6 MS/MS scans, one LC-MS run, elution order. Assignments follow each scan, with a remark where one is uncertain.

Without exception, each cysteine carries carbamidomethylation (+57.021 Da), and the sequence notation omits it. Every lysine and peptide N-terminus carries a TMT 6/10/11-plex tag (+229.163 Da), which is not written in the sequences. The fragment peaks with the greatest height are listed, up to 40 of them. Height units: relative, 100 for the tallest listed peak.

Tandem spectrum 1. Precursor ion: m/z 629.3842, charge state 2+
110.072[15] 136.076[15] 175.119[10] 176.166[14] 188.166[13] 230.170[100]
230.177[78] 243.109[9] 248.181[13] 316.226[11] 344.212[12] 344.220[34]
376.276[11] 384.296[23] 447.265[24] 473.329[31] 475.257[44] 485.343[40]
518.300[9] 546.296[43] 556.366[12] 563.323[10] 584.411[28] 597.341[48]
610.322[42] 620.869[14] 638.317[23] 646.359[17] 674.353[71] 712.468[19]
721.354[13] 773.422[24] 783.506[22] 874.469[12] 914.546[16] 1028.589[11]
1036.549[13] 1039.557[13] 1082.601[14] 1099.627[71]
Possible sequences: unassigned

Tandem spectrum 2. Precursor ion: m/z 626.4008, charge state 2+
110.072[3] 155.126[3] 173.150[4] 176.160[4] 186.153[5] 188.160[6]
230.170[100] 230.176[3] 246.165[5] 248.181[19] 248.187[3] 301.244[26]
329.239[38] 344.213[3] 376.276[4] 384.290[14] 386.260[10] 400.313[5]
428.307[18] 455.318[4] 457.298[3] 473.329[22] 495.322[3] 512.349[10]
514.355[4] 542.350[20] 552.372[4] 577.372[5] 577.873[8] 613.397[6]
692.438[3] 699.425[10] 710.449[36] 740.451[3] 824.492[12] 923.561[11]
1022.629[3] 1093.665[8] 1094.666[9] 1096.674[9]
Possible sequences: unassigned

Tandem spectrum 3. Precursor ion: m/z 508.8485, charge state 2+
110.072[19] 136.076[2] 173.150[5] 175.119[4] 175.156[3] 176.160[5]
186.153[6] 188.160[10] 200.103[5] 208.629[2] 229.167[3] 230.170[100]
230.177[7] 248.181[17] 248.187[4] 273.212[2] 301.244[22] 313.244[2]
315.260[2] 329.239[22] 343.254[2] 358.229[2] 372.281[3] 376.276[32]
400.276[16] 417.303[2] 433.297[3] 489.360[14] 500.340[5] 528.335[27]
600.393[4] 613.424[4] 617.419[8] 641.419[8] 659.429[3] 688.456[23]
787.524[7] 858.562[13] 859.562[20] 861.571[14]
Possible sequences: unknown

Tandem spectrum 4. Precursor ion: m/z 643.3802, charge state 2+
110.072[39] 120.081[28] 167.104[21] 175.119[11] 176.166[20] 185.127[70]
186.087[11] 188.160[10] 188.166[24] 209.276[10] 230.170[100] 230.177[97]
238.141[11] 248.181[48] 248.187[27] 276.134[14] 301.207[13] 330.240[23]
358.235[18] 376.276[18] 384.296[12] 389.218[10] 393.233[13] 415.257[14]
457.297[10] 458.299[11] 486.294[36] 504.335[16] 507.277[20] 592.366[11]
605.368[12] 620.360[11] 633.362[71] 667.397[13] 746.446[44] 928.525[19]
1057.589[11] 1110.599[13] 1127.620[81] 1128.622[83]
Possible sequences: not identified

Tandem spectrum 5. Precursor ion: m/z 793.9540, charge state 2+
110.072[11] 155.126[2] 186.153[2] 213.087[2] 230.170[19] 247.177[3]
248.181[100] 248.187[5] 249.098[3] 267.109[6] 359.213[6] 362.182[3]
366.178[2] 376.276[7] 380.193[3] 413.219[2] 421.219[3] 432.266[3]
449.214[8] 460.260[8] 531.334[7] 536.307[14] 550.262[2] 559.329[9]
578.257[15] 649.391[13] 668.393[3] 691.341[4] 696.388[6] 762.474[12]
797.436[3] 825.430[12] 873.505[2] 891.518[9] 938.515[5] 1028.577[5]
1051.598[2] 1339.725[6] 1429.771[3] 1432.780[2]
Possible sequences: none found

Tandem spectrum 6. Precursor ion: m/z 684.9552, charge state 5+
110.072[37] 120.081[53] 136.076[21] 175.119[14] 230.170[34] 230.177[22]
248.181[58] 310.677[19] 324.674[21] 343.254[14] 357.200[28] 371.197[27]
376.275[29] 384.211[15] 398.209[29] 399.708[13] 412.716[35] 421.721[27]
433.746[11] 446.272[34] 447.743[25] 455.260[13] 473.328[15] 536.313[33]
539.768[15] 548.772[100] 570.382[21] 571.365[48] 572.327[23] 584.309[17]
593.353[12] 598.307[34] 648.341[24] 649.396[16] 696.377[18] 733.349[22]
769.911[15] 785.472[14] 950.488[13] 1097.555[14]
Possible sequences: not identified

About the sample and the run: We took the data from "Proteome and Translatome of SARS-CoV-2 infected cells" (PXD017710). Sample origin: Homo sapiens. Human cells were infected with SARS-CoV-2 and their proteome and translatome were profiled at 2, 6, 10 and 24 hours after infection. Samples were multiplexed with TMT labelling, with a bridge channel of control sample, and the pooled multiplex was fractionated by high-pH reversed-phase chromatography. Recorded for this sample: run type: fraction series; material: cells; fraction: 6. Digestion of the proteins employed trypsin. Which instrument and fragmentation? Q Exactive HF and HCD.